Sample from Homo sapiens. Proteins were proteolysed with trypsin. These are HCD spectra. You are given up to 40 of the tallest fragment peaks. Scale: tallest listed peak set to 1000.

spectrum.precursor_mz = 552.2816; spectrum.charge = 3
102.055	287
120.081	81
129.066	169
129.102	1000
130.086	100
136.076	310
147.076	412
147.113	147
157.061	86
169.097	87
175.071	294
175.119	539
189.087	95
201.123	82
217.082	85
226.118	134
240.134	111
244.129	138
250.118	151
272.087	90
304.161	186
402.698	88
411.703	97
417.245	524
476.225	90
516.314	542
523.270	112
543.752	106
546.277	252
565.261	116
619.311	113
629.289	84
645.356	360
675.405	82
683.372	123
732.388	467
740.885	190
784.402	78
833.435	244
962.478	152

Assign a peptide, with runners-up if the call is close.
SSDKFKETSEVLER, very high, 99%

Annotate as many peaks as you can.
175.119 -> y1 | 304.161 -> y2 | 417.245 -> y3 | 516.314 -> y4 | 645.356 -> y5 | 732.388 -> y6 | 833.435 -> y7 | 962.478 -> y8 | 683.372 -> y11 2+ | 740.885 -> y12 2+ | 784.402 -> y13 2+ | 523.270 -> y13 3+ | 175.071 -> b2 | 565.261 -> b5 | 411.703 -> b7 2+ | 157.061 -> b2-H2O | 272.087 -> b3-H2O | 402.698 -> b7-H2O 2+ | 147.076 -> a2 | 546.277 -> p-H2O 3+ | 189.087 -> int(TS) | 217.082 -> int(SE) | 244.129 -> int(DK) | 102.055 -> Imm-E | 120.081 -> Imm-F